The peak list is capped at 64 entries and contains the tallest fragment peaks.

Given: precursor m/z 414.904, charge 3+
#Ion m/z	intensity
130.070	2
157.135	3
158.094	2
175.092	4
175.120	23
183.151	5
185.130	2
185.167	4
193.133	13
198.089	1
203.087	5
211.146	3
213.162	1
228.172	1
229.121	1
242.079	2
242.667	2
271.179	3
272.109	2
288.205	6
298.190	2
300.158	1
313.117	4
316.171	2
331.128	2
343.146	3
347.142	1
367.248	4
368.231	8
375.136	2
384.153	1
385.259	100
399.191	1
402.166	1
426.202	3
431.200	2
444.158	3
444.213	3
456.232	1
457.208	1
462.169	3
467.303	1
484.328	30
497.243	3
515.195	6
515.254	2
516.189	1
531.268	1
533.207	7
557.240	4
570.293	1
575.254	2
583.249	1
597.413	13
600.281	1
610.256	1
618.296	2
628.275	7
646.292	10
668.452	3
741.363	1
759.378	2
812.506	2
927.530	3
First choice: MAIDGSALVPLR (near certain)
Precursor neutral mass: 1241.690 Da
Peak assignments: [(175.120, "y1"), (288.205, "y2"), (385.259, "y3"), (193.133, "y3(2+)"), (484.328, "y4"), (242.667, "y4(2+)"), (597.413, "y5"), (668.452, "y6"), (812.506, "y8"), (927.530, "y9"), (203.087, "b2"), (316.171, "b3"), (431.200, "b4"), (575.254, "b6"), (646.292, "b7"), (759.378, "b8"), (158.094, "y1-NH3"), (271.179, "y2-NH3"), (367.248, "y3-H2O"), (368.231, "y3-NH3"), (467.303, "y4-NH3"), (557.240, "b6-H2O"), (628.275, "b7-H2O"), (741.363, "b8-H2O"), (175.092, "a2"), (618.296, "a7"), (157.135, "int. AI-CO"), (183.151, "int. PL-CO"), (185.130, "int. AI"), (185.167, "int. LV-CO"), (211.146, "int. PL"), (213.162, "int. LV"), (229.121, "int. ID"), (300.158, "int. AID"), (331.128, "int. DGSA")]

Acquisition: organism=Homo sapiens. Fragmentation method: HCD.